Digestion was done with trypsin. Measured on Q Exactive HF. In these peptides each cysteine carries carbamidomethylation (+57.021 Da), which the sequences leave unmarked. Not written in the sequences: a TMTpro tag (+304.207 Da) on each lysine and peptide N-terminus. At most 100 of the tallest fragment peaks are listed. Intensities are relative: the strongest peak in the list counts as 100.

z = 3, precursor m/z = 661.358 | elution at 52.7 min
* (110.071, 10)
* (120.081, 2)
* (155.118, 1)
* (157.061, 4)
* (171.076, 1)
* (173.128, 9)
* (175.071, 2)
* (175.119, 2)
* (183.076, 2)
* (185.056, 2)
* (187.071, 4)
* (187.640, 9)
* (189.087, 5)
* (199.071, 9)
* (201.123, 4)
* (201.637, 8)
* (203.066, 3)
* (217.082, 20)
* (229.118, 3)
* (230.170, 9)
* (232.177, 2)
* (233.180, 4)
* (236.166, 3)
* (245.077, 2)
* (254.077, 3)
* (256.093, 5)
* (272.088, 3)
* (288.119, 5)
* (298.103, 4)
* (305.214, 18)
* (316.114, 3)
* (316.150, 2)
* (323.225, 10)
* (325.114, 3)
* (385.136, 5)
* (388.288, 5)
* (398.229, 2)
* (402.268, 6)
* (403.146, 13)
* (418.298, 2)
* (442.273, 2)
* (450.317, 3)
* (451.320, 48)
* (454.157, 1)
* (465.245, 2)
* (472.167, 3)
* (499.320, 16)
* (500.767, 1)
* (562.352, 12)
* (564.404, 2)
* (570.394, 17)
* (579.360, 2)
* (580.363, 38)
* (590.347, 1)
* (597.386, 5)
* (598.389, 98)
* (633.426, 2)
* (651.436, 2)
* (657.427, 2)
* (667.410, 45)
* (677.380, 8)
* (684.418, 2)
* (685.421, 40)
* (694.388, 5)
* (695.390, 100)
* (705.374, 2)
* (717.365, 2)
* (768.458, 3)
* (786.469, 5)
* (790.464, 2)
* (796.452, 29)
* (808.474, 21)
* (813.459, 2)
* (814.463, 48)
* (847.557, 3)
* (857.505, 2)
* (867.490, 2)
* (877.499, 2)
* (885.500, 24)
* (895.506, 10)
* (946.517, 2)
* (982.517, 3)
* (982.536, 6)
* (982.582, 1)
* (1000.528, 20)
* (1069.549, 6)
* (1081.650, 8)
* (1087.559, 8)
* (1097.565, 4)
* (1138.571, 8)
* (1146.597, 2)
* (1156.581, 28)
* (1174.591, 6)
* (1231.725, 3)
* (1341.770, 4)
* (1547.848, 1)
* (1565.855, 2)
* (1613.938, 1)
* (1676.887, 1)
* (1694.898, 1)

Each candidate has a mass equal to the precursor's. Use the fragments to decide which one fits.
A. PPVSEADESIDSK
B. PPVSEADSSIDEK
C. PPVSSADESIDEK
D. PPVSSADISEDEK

B fits best. A count of matched b and y ions gives 10 for A, 16 for B, 11 for C and 7 for D.

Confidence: 0.99
Assigned peaks:
- 157.061: int(SS-H2O)
- 173.128: int(SI-CO)
- 175.071: int(SS)
- 185.056: int(DS-H2O)
- 187.071: int(AD)
- 189.087: int(SE-CO)
- 199.071: int(SE-H2O)
- 201.123: int(SI)
- 203.066: int(DS)
- 217.082: int(SE)
- 229.118: int(ID)
- 245.077: int(DE)
- 288.119: int(SEA)
- 298.103: int(EAD-H2O)
- 305.214: tag ion
- 316.114: int(EAD)
- 316.150: int(VSE)
- 402.268: b(1)
- 403.146: int(SEAD)
- 451.320: y(1)
- 499.320: b(2)
- 562.352: y(2)-H2O
- 570.394: a(3)
- 580.363: y(2)
- 598.389: b(3)
- 657.427: a(4)
- 667.410: b(4)-H2O
- 677.380: y(3)-H2O
- 685.421: b(4)
- 695.390: y(3)
- 786.469: a(5)
- 790.464: y(4)-H2O
- 796.452: b(5)-H2O
- 808.474: y(4)
- 814.463: b(5)
- 857.505: a(6)
- 867.490: b(6)-H2O
- 877.499: y(5)-H2O
- 885.500: b(6)
- 895.506: y(5)
- 982.517: b(7)-H2O
- 982.536: y(6)
- 1000.528: b(7)
- 1069.549: b(8)-H2O
- 1087.559: b(8)
- 1097.565: y(7)
- 1146.597: a(9)
- 1156.581: b(9)-H2O
- 1174.591: b(9)